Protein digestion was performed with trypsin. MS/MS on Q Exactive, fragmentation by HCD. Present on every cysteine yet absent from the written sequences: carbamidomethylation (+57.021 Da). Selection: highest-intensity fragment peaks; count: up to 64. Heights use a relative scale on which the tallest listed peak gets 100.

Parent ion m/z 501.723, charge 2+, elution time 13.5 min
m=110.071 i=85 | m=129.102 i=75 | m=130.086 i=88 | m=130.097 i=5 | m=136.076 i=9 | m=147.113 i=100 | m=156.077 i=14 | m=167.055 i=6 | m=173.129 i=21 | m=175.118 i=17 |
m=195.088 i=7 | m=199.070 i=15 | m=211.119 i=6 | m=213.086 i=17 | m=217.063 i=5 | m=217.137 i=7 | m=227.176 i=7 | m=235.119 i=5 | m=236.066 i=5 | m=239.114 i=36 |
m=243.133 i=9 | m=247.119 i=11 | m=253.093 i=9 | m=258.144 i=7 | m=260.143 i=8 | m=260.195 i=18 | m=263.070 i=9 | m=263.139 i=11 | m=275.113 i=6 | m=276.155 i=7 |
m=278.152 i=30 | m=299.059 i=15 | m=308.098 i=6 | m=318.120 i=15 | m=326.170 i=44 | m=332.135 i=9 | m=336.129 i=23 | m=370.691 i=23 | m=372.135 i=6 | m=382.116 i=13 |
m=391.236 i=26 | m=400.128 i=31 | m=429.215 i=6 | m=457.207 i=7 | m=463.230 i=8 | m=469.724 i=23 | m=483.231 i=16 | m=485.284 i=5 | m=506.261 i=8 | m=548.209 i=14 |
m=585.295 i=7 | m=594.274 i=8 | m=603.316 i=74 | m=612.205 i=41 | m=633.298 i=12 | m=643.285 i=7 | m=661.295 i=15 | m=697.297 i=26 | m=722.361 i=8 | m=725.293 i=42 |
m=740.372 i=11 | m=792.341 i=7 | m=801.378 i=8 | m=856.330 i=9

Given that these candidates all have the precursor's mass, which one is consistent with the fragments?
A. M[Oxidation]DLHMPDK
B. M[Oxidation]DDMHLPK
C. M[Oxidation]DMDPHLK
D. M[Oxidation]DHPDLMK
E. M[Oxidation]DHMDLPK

The peptide is M[Oxidation]DHPDLMK (D). Matching the b and y ions to the spectrum gives 5 for A, 5 for B, 7 for C, 12 for D and 7 for E.

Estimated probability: 0.99
Interpreted peaks: 147.113 [y1], 278.152 [y2], 391.236 [y3], 506.261 [y4], 603.316 [y5], 740.372 [y6], 370.691 [y6++], 263.070 [b2], 400.128 [b3], 612.205 [b5], 725.293 [b6], 856.330 [b7], 129.102 [y1-H2O], 130.086 [y1-NH3], 260.143 [y2-H2O], 722.361 [y6-H2O], 199.070 [b2-CH4SO], 336.129 [b3-CH4SO], 382.116 [b3-H2O], 548.209 [b5-CH4SO], 661.295 [b6-CH4SO], 372.135 [a3], 697.297 [a6], 469.724 [parent-CH4SO++], 213.086 [internal-PD], 235.119 [internal-HP], 253.093 [internal-DH], 326.170 [internal-PDL], 457.207 [internal-PDLM], 463.230 [internal-HPDL], 110.071 [imm H]